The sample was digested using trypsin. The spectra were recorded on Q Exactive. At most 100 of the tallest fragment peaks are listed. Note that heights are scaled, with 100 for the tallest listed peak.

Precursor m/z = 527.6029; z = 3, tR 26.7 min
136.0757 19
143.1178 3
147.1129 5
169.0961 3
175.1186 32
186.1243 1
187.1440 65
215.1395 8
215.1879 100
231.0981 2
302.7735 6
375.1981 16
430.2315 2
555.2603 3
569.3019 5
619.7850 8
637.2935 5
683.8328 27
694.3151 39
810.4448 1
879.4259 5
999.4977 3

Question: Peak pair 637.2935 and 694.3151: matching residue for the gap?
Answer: Peak-to-peak difference 57.0216; matches glycine (G), residue mass 57.0215.

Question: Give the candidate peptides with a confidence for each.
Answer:
- TIKETEGKGFDAER (confidence 0.99)

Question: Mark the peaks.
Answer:
m/z 175.1186: y1
m/z 186.1243: internal-GK
m/z 187.1440: a2
m/z 215.1395: b2
m/z 231.0981: internal-ET
m/z 375.1981: y3
m/z 555.2603: y10(2+)
m/z 619.7850: y11(2+)
m/z 637.2935: y5
m/z 683.8328: y12(2+)
m/z 694.3151: y6
m/z 879.4259: y8

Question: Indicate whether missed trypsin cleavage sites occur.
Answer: After K3 and K8; 2 in total.

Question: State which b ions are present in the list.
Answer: b2.

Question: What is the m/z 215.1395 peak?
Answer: The annotation at m/z 215.1395 is b2, which stands for the first 2 residues (TI), charge 1+.